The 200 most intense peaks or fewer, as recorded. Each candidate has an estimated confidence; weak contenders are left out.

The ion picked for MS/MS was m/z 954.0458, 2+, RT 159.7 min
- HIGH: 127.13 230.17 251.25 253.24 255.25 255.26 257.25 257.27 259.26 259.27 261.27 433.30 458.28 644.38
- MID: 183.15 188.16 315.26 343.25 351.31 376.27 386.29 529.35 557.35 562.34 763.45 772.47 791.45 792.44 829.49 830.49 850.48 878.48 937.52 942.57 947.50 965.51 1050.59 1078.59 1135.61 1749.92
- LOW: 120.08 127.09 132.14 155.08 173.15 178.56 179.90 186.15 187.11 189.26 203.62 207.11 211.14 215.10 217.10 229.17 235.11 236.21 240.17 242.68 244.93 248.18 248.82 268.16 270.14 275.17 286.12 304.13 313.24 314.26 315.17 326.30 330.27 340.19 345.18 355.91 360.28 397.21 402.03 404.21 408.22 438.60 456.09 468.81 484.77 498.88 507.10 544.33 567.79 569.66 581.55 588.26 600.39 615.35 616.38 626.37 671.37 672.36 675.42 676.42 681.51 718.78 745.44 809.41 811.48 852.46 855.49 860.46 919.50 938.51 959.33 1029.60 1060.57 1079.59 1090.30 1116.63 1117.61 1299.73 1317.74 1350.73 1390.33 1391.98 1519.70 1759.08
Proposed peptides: {"[TMT6plex]-LDVSFSSLGPIEGK[TMT6plex]": 0.99}
Modified residues: a TMT 6/10/11-plex tag on the N-terminus and a TMT 6/10/11-plex tag on K14
Molecular formula: C81[13C]8H145N17[15N]2O26
Precursor mass error: -2.5 ppm
Backbone bonds with an ion: 13 of 13
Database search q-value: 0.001
Neutral mass: 1906.077 Da
Cleavage: one end was not made by the enzyme
Annotated peaks:
  120.08 immonium F
  127.13 tag reporter
  230.17 cleaved tag
  268.16 int. LGP
  315.26 a1
  340.19 int. PIE
  343.25 b1
  345.18 int. SSLG
  376.27 y1
  397.21 int. GPIE
  433.30 y2
  458.28 b2
  529.35 a3
  544.33 y3-H2O
  557.35 b3
  562.34 y3
  616.38 a4
  626.37 b4-H2O
  644.38 b4
  675.42 y4
  676.42 y4 isotope
  763.45 a5
  772.47 y5
  791.45 b5
  811.48 y6-H2O
  829.49 y6
  850.48 a6
  860.46 b6-H2O
  878.48 b6
  937.52 a7
  942.57 y7
  947.50 b7-H2O
  965.51 b7
  1029.60 y8
  1078.59 b8
  1079.59 b8 isotope
  1117.61 b9-H2O
  1135.61 b9

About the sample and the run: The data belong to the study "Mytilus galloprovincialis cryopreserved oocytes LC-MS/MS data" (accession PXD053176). The sample was prepared from Mytilus galloprovincialis. The sample: material: oocytes; multiplexed conditions: seawater control, DMSO 1.5 M, ethylene glycol 1.5 M, each cryoprotectant with flash freezing or monitored slow freezing; fraction: 5. Enzyme used for proteolysis: trypsin. The peptides were measured on LTQ Orbitrap Elite.